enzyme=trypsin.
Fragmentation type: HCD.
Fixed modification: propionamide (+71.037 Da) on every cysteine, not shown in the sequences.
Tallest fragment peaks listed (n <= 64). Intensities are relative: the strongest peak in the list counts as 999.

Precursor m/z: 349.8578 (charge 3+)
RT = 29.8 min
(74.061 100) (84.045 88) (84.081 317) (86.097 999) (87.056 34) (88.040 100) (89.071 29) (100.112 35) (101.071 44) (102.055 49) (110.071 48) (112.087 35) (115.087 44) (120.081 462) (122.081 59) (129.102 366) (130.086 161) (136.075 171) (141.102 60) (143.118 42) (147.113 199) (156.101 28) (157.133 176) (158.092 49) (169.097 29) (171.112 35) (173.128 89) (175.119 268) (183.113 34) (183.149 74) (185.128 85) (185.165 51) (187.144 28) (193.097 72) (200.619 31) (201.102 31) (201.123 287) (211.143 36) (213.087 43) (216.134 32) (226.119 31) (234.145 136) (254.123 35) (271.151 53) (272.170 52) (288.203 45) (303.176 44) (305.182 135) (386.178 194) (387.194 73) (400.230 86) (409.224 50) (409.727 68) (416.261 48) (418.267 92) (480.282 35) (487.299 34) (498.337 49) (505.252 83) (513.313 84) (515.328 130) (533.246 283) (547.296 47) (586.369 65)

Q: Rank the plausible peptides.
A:
* NRDFPLASK: near certain

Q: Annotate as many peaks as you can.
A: 74.061 y1²⁺; 84.081 K-NH3 immonium; 86.097 L/I immonium; 87.056 a1; 88.040 D immonium; 112.087 R-NH3 immonium; 120.081 F immonium; 129.102 y1-H2O; 130.086 y1-NH3; 147.113 y1; 157.133 int LA-CO; 183.149 int PL-CO; 185.128 int LA; 201.123 y4-NH3²⁺; 211.143 int PL; 216.134 y2-H2O; 234.145 y2; 254.123 b2-NH3; 271.151 b2; 305.182 y3; 386.178 b3; 418.267 y4; 505.252 a4; 533.246 b4